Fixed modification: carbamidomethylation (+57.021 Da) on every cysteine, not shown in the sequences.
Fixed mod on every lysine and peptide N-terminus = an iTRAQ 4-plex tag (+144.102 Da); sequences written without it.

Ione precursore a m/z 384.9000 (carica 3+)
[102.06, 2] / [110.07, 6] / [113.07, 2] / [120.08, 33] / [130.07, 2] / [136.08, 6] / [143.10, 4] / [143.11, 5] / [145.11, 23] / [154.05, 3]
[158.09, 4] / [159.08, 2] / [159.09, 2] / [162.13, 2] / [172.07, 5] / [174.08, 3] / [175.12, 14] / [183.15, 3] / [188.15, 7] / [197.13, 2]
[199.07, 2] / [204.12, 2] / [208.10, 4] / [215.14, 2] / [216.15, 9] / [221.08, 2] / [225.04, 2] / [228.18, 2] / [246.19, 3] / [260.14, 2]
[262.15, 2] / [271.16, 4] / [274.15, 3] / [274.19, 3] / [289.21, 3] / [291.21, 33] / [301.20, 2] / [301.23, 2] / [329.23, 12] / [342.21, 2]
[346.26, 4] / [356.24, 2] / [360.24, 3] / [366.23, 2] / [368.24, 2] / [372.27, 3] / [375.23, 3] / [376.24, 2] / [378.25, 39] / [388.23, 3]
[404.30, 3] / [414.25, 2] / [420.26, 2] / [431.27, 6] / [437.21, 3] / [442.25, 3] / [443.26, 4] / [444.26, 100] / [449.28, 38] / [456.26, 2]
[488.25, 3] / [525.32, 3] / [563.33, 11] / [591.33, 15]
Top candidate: ALDFIASK 0.99
Precursor mass error: -1.1 ppm
Bonds covered: 7 of 7
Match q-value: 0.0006
Precursor neutral mass: 1151.678 Da
Labelled peaks:
291.21 y1
378.25 y2
449.28 y3
216.15 b1
329.23 b2
444.26 b3
591.33 b4
274.19 y1-NH3
360.24 y2-H2O
431.27 y3-H2O
188.15 a1
301.23 a2
563.33 a4
159.08 AS internal
120.08 imm. F
145.11 cleaved tag

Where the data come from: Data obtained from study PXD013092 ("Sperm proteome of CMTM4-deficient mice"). Source organism: Mus musculus. The sample was digested using trypsin. Spectra were acquired on Q Exactive.